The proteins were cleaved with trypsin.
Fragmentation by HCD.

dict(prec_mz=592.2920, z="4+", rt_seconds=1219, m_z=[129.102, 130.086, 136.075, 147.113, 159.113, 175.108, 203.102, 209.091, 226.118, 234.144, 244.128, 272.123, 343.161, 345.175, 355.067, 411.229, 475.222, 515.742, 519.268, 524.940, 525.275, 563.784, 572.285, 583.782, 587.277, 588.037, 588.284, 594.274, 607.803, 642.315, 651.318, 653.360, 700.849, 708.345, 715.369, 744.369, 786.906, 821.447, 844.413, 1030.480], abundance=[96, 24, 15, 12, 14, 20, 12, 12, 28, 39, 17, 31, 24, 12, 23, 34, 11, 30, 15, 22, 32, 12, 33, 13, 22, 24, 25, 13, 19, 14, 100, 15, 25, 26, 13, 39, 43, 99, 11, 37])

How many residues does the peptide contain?
Number of residues: 21.

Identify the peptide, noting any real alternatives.
DKYKDTQSVSAIGEEKSHESK, probability 0.99

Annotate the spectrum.
* 147.113 = y1
* 234.144 = y2
* 587.277 = y5
* 715.369 = y6
* 844.413 = y7
* 1030.480 = y9
* 515.742 = y9++
* 572.285 = y10++
* 607.803 = y11++
* 651.318 = y12++
* 700.849 = y13++
* 744.369 = y14++
* 708.345 = y19+++
* 244.128 = b2
* 129.102 = y1-H2O
* 130.086 = y1-NH3
* 345.175 = y3-H2O
* 642.315 = y12-H2O++
* 226.118 = b2-H2O
* 588.037 = parent-NH3++++
* 136.075 = imm(Y)
* 588.284 = parent-NH3++++ M+1

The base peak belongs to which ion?
m/z 651.318 represents y12++, namely the last 12 residues (SAIGEEKSHESK), charge 2+.

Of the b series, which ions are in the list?
b2.

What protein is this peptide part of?
RNA-binding protein 28 (RBM28, Q9NW13), residues 193 to 213.